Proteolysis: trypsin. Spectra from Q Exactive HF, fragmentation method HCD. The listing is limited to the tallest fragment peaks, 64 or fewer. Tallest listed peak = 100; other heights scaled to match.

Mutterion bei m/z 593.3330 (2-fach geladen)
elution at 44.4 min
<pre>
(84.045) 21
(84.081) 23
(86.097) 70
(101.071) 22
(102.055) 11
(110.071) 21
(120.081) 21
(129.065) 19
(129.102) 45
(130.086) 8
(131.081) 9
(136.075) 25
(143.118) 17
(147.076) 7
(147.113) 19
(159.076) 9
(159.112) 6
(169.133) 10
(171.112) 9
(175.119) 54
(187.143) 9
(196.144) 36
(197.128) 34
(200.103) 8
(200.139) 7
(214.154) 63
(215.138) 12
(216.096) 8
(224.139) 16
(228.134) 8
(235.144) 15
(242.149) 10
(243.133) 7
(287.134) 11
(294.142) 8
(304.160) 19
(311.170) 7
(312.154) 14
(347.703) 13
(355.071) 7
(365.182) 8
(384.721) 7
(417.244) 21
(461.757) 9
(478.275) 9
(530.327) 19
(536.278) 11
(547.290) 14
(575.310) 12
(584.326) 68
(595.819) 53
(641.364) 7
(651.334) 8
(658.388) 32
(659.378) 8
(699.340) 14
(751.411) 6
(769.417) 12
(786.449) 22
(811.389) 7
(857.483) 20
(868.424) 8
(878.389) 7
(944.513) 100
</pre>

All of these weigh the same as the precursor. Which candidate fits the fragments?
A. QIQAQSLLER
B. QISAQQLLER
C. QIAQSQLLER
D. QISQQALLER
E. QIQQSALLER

Candidate B: QISAQQLLER.

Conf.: near certain
Matched peaks: E-H2O immonium 84.045, L/I immonium 86.097, a1 101.071, E immonium 102.055, internal SA-CO 131.081, internal SA 159.076, y1 175.119, internal AQ 200.103, a2 214.154, internal LE-CO 215.138, b2-H2O 224.139, b2 242.149, internal LE 243.133, y2-NH3 287.134, y2 304.160, b3-H2O 311.170, b3-NH3 312.154, y6-H2O++ 384.721, y3 417.244, y4 530.327, parent-H2O++ 584.326, y5-NH3 641.364, y5 658.388, b7-H2O 751.411, b7 769.417, y6 786.449, y7 857.483, y8 944.513